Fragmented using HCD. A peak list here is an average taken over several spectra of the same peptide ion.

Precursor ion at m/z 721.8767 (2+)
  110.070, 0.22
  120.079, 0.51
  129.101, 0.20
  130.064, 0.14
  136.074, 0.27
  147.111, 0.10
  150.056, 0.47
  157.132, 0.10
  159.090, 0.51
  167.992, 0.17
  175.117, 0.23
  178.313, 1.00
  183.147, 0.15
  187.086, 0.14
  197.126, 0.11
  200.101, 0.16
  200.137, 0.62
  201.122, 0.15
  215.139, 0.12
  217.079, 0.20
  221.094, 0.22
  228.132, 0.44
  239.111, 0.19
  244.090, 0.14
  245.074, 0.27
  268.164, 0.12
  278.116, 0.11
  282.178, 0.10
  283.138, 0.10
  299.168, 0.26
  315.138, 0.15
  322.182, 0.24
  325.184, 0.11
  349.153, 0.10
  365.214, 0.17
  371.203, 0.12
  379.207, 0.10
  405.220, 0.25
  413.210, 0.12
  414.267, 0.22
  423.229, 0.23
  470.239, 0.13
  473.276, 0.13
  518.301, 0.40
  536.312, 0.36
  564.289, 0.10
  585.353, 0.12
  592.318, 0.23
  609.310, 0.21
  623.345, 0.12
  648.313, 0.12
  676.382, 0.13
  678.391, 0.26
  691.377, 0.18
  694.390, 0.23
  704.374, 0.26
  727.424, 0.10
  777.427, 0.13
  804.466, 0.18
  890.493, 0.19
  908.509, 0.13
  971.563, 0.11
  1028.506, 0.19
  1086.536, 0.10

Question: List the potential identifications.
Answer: NIANPIATIWAGAM
How sure: 99%

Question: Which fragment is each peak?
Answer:
a2 200.137
imm. W 159.090
y1 150.056
b2 228.132
b3 299.168
b7 694.390
y2 221.094
b9-H2O 890.493
int AGA 200.101
int WAG 315.138
b9 908.509
b8-H2O 777.427
b7-H2O 676.382
b4 413.210
y6 648.313
int IWA 371.203
b6 623.345
int NPI 325.184
y3 278.116
int ANP 283.138
y4 349.153
int PIA 282.178

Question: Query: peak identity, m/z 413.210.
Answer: m/z 413.210 is b4: the first 4 residues (NIAN), charge 1+.

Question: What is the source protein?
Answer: D-malate dehydrogenase [decarboxylating] (dmlA, P76251), residues 293 to 306.

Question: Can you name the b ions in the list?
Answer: b2, b3, b4, b6, b7 and b9.

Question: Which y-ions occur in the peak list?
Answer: y1, y2, y3, y4 and y6.